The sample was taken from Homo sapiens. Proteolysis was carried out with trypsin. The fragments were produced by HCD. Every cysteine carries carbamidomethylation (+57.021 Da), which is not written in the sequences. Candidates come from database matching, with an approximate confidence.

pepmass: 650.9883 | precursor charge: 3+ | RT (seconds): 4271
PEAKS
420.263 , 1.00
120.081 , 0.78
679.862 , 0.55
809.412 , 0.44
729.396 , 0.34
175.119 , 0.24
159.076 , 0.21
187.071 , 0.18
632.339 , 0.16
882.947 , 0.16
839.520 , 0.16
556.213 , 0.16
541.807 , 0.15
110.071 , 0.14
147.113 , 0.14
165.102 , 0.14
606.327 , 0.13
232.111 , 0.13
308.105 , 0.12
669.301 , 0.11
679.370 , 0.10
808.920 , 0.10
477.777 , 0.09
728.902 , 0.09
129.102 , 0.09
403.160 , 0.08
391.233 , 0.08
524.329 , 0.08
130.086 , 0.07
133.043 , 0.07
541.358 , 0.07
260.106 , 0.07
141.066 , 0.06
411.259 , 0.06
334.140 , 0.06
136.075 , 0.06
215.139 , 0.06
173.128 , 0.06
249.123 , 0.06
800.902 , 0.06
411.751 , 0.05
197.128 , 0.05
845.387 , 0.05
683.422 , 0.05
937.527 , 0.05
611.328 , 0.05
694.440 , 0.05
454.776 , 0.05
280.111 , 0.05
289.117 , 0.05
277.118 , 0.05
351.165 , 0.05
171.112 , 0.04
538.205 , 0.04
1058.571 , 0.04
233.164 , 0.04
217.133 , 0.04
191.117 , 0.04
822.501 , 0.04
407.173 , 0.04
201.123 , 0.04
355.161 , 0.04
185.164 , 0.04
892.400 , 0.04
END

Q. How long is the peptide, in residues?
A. Residues: 16.

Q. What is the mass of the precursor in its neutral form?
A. 1949.943 Da, where the mass equals 3 times (m/z − 1.00728).

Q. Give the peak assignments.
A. y1 (175.119), y4 (541.358), y7 (839.520), y7^2 (420.263), y8^2 (477.777), y9^2 (541.807), y10^2 (606.327), y11^2 (679.862), y12^2 (729.396), y13^2 (809.412), y14^2 (882.947), b2 (187.071), b3 (334.140), y4-NH3 (524.329), y6-NH3 (694.440), y7-NH3 (822.501), y7-NH3^2 (411.751), y8-NH3 (937.527), y13-NH3^2 (800.902), a2 (159.076), int GL (171.112), int CV-CO (232.111), int FE-CO (249.123), int CV (260.106), int FE (277.118), int FC-CO (280.111), int FC (308.105), int FCV (407.173), F immonium (120.081), C(cam) immonium (133.043)

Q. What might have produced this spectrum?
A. DAFCVFEQN(deam)QGLPLRR
Chance of being right: 98%

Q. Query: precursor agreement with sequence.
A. The calculated m/z is 650.9879, so the error is +0.7 ppm.

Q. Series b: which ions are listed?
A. b2 and b3.

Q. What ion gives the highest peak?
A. m/z 420.263 = y7^2; the last 7 residues (QGLPLRR), charge 2+.